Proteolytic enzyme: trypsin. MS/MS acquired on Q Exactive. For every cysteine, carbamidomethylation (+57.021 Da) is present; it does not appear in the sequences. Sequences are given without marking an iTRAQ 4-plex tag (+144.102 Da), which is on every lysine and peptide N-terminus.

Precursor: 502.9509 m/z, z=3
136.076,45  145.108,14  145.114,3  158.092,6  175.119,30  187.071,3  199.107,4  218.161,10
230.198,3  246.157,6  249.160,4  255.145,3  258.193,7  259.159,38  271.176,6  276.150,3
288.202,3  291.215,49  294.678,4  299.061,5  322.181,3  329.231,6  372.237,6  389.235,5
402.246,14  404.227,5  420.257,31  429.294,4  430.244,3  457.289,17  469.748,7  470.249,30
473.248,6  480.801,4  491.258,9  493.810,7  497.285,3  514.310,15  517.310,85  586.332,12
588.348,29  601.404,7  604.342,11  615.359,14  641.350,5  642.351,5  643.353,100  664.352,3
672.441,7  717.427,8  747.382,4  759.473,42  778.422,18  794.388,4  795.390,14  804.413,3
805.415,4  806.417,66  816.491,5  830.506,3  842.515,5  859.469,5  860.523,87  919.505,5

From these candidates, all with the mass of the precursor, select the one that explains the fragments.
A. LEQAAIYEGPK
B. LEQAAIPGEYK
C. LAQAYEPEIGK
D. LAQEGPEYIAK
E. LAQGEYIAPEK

E, that is, LAQGEYIAPEK.

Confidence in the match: 99%
Interpreted peaks: {"imm Y": 136.08, "tag ion": 145.11, "int(GE)": 187.07, "a1": 230.20, "b1": 258.19, "y3²⁺": 259.16, "y1": 291.22, "y4²⁺": 294.68, "b2": 329.23, "y2-H2O": 402.25, "y2": 420.26, "a3": 429.29, "b3": 457.29, "b4": 514.31, "y3": 517.31, "y4": 588.35, "a5": 615.36, "b5": 643.35, "a6": 778.42, "b6": 806.42, "b7": 919.51}